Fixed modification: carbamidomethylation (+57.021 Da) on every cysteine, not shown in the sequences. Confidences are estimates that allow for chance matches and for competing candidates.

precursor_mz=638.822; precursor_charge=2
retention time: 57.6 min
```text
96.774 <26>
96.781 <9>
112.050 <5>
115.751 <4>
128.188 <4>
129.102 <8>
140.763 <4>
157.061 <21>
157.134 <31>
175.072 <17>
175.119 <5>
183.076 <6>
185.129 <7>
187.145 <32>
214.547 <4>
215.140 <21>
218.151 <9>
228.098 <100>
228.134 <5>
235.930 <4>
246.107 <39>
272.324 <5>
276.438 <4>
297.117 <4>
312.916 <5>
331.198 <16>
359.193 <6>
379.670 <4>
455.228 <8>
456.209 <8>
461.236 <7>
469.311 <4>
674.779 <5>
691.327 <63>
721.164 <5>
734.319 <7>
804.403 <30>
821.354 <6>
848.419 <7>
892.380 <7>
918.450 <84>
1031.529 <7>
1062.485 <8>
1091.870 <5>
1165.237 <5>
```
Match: SSAINLTENEAK [very high, 99%]
PTMs: none | Bonds covered: 7 of 11 | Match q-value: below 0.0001 | From protein: DNA topoisomerase 3 (topB, P14294) | Organism: Escherichia coli | Measured neutral mass: 1275.629 Da | Residues the ladder does not order: T7-E8, N9-E10, A11-K12
Interpreted peaks: y1-H2O = 129.102, b2-H2O = 157.061, int(AI-CO) = 157.134, b2 = 175.072, int(AI) = 185.129, int(LT-CO) = 187.145, int(LT) = 215.140, y2 = 218.151, b3-H2O = 228.098, int(IN) = 228.134, b3 = 246.107, a4 = 331.198, b4 = 359.193, b5-H2O = 455.228, b5-NH3 = 456.209, y4 = 461.236, y6 = 691.327, y7 = 804.403, y8 = 918.450, y9 = 1031.529

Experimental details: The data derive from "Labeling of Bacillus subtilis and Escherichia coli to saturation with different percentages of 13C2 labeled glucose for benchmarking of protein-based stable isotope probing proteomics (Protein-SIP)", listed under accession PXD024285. The study covers Escherichia coli and Bacillus subtilis subsp. subtilis 6051-HGW. Experimental condition: strain: K12; material: cells; medium: M9 minimal medium with glucose; treatment: glucose-2-13C labeling; dose: 0% 13C2 glucose (natural abundance). The proteins were cleaved with trypsin. Recorded with HCD fragmentation (instrument: Q Exactive Plus).